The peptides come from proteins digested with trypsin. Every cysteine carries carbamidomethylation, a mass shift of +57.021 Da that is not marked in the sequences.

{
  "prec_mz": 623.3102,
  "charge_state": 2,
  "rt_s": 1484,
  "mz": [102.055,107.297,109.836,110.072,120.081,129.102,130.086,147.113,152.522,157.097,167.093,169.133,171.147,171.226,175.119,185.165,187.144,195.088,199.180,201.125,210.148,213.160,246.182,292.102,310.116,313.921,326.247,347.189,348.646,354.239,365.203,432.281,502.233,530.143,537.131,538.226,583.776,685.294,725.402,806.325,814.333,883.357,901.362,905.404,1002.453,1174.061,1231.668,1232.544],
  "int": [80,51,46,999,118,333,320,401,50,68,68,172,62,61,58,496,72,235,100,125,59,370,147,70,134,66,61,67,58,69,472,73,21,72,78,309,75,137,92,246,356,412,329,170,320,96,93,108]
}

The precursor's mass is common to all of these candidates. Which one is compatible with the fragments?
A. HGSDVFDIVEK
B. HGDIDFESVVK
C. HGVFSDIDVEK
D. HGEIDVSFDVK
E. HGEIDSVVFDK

Result: B, HGDIDFESVVK. The b and y ions that match come to 2 for A, 9 for B, 2 for C, 3 for D and 2 for E.

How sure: 99%
Explained peaks:
- immonium E, 102.055
- immonium H, 110.072
- immonium F, 120.081
- y1-H2O, 129.102
- y1-NH3, 130.086
- y1, 147.113
- a2, 167.093
- b2, 195.088
- y2, 246.182
- b3-H2O, 292.102
- b3, 310.116
- y4, 432.281
- b5, 538.226
- b6, 685.294
- b7, 814.333
- b8-H2O, 883.357
- b8, 901.362